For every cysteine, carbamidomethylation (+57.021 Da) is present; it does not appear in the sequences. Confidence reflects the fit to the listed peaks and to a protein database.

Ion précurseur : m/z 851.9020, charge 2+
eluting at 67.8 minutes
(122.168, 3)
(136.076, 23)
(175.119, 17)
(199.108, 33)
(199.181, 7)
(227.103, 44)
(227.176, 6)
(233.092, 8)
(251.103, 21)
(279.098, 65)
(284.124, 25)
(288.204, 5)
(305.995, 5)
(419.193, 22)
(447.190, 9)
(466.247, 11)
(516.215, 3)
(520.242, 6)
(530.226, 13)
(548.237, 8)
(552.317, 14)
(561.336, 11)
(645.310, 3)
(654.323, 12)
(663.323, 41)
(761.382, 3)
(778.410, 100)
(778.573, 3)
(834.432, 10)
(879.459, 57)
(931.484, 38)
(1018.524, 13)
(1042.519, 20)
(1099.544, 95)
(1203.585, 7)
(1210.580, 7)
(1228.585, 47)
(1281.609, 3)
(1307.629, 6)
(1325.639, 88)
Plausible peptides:
* YDVPEGYTPETYLR (0.99)
Elemental formula: C78H111N17O26 | Precursor error: +0.5 ppm | Matched intensity: 84% | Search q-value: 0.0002 | Protein match: DNA polymerase III subunit alpha (dnaE, Q180P3) | Neutral mass: 1701.789 Da | Order not fixed by the main ion series: Y1-D2, P9-E10, T11-Y12
Peak labels:
136.076  imm. Y
175.119  y1
199.108  int. TP
227.103  int. PE
251.103  a2
279.098  b2
284.124  int. PEG
288.204  y2
419.193  int. GYTP
447.190  int. PEGY
548.237  int. PEGYT
552.317  y4
654.323  y11-H2O(2+)
663.323  y11(2+)
761.382  y6-NH3
778.410  y6
879.459  y7
1042.519  y8
1099.544  y9
1210.580  y10-H2O
1228.585  y10
1307.629  y11-H2O
1325.639  y11

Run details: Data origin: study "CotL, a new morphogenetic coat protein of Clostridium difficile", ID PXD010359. The sample material stems from Clostridioides difficile 630. Digested with trypsin. Fragmentation by HCD; spectra measured on Q Exactive HF.